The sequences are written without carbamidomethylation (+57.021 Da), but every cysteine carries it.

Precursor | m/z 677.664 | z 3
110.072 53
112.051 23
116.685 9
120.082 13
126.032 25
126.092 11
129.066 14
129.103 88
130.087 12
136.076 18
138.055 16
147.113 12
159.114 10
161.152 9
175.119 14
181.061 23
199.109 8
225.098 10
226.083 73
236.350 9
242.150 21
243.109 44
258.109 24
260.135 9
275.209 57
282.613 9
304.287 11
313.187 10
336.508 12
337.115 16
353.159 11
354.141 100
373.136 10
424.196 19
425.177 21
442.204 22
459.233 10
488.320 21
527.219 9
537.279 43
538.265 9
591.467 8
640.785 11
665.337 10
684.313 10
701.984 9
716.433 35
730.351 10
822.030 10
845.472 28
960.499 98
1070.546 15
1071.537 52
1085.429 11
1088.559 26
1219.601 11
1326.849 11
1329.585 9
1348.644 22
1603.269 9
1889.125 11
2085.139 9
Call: QNQALQEMQDELDNVKK - 0.99
Modifications: none
Calculated mass: 2029.9739 Da
Share of listed intensity explained: 67%
Bonds covered: 11 of 16
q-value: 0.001
Precursor neutral mass: 2029.970 Da
Matched peaks: 129.10 [y1-H2O], 130.09 [y1-NH3], 147.11 [y1], 225.10 [b2-H2O], 226.08 [b2-NH3], 242.15 [internal LQ], 243.11 [b2], 258.11 [internal QE], 275.21 [y2], 313.19 [internal QAL], 353.16 [b3-H2O], 354.14 [b3-NH3], 373.14 [internal QDE], 424.20 [b4-H2O], 425.18 [b4-NH3], 442.20 [b4], 488.32 [y4], 537.28 [b5-H2O], 538.27 [b5-NH3], 665.34 [b6-H2O], 716.43 [y6], 845.47 [y7], 960.50 [y8], 1070.55 [y9-H2O], 1071.54 [y9-NH3], 1088.56 [y9], 1219.60 [y10], 1348.64 [y11]

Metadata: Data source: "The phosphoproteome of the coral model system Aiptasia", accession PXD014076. The specimen is from Exaiptasia diaphana. Experimental condition: material: whole anemones; extract: TiO2 phosphopeptide enrichment after high pH fractionation. The peptides result from digestion with trypsin. The peak lists were processed by MaxQuant, which moves fragments of known charge to their 1+ m/z.